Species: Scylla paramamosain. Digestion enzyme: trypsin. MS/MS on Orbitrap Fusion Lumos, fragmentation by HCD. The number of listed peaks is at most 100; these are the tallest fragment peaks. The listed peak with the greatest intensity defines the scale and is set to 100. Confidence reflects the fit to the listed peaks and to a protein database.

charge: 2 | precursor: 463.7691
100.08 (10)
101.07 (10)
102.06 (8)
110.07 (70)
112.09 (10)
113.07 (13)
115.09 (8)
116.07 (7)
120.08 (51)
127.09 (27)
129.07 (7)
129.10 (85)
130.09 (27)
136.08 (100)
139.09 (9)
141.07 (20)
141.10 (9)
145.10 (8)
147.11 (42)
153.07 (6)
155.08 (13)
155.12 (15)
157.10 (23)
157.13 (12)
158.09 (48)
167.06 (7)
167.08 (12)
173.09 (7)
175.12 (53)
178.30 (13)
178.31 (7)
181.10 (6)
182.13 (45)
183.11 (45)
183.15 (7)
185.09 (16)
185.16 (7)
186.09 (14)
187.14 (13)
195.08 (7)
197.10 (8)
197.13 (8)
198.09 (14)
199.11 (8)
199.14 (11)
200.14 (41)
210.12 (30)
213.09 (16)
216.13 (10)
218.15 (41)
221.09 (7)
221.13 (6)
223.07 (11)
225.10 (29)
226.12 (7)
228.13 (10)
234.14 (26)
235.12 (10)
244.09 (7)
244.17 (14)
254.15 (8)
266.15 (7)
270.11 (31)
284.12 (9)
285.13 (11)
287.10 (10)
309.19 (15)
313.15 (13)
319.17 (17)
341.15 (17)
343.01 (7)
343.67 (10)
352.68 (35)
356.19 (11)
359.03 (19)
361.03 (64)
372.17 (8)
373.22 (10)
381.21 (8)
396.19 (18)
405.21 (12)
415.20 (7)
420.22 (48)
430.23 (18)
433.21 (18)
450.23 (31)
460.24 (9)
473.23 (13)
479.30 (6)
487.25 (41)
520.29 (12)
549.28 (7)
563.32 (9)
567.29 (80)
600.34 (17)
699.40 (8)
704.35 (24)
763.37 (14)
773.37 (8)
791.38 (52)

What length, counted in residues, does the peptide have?
A total of 9 residues.

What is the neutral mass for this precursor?
Take the m/z, subtract 1.00728, multiply what remains by 2, and you get 925.524 Da.

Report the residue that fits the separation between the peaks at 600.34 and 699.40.
Difference 99.06, in line with valine (V) (residue mass 99.07).

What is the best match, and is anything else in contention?
QVVLGPDAK 99%

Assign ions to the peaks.
- 147.11: y1
- 218.15: y2
- 430.23: y4
- 487.25: y5
- 600.34: y6
- 699.40: y7
- 228.13: b2
- 129.10: y1-H2O
- 130.09: y1-NH3
- 210.12: b2-H2O
- 309.19: b3-H2O
- 479.30: b5-H2O
- 101.07: a1
- 200.14: a2

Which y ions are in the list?
y1, y2, y4, y5, y6 and y7.

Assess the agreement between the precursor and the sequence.
The error is +0.4 ppm, given a calculated m/z of 463.7689.

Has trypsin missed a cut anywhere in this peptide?
Zero.

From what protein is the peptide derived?
Nucleoplasmin core domain-containing protein (O3P69_009217, A0AAW0TBZ1), residues 46 to 54.